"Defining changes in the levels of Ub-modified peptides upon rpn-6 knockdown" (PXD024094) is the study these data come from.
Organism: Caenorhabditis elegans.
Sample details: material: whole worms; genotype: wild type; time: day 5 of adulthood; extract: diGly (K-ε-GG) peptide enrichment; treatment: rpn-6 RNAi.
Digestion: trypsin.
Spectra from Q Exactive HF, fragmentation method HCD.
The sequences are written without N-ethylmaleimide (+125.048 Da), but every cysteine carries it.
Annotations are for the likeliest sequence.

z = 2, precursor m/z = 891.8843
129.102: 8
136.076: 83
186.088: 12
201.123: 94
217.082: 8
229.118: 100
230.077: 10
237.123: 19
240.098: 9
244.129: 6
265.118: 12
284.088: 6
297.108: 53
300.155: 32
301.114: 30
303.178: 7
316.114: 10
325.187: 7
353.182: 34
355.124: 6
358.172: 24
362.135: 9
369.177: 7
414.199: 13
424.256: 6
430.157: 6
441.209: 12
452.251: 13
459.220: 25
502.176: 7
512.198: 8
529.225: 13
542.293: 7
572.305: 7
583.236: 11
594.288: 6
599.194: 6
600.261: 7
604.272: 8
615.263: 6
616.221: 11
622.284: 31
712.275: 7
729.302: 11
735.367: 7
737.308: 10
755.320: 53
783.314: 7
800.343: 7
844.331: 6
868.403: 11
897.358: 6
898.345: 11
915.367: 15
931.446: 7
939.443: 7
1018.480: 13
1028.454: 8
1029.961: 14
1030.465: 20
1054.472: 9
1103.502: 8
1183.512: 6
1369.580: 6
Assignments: 297.108 -> y2, 755.320 -> y5, 868.403 -> y6, 939.443 -> y7, 1054.472 -> y8, 1183.512 -> y9, 1369.580 -> y11, 229.118 -> b2, 300.155 -> b3, 414.199 -> b4, 529.225 -> b5, 600.261 -> b6, 729.302 -> b7, 844.331 -> b8, 915.367 -> b9, 1028.454 -> b10, 737.308 -> y5-H2O, 512.198 -> b5-NH3, 583.236 -> b6-NH3, 712.275 -> b7-NH3, 897.358 -> b9-H2O, 898.345 -> b9-NH3, 201.123 -> a2, 186.088 -> int. AN, 217.082 -> int. DT, 230.077 -> int. ND, 237.123 -> int. TY-CO, 265.118 -> int. TY, 301.114 -> int. AND, 316.114 -> int. DAE, 358.172 -> int. K(+114.04)D, 430.157 -> int. NDAE, 441.209 -> int. K(+114.04)DT-H2O, 459.220 -> int. K(+114.04)DT, 542.293 -> int. DAIK(+114.04), 572.305 -> int. IK(+114.04)DT, 622.284 -> int. K(+114.04)DTY, 136.076 -> immonium Y
Sequence: DLANDAEDAIK(+114.04)DTYD [99%]
Formula: C73H111N19O33
Calculated monoisotopic mass: 1781.7592 Da
Share of listed intensity explained: 76%
Backbone bonds with an ion: 10 of 14
From protein: Plant Late Embryo Abundant (LEA) related (lea-1, H2FLL1)
Protein positions: 990-1004
Species: Caenorhabditis elegans
Measured neutral mass: 1781.754 Da
Order not fixed by the main ion series: D1-L2, K11-T13, Y14-D15